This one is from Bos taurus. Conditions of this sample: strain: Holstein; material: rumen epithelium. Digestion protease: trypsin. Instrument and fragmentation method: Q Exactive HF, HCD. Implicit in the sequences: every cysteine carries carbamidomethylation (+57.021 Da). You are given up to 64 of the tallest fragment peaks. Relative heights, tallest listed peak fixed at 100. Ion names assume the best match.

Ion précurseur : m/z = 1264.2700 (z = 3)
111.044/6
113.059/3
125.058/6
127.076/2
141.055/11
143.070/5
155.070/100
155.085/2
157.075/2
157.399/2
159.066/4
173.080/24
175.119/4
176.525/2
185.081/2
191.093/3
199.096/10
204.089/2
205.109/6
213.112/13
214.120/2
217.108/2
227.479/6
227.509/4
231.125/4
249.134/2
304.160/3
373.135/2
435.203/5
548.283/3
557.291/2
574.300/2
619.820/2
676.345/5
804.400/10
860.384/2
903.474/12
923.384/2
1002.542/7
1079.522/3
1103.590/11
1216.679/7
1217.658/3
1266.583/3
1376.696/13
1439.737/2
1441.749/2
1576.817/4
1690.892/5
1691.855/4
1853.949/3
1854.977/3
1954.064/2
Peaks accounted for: y1 (175.12), y2 (304.16), y3 (435.20), y4 (548.28), y5 (676.35), y6 (804.40), y7 (903.47), y8 (1002.54), y9 (1103.59), y10 (1216.68), y11 (1376.70), y13 (1576.82), b10 (1079.52), b12-NH3 (1266.58), int(QED) (373.14)
Match: YTVGLGQTQMGFCSVQEDVNSLCLTVVQQLMER (good, 90%)
PTMs: only the fixed ones; Error: +1.2 ppm; Intensity explained: 26%; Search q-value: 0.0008; Order taken from the database: Y1-M10, G11-N20, S21-L22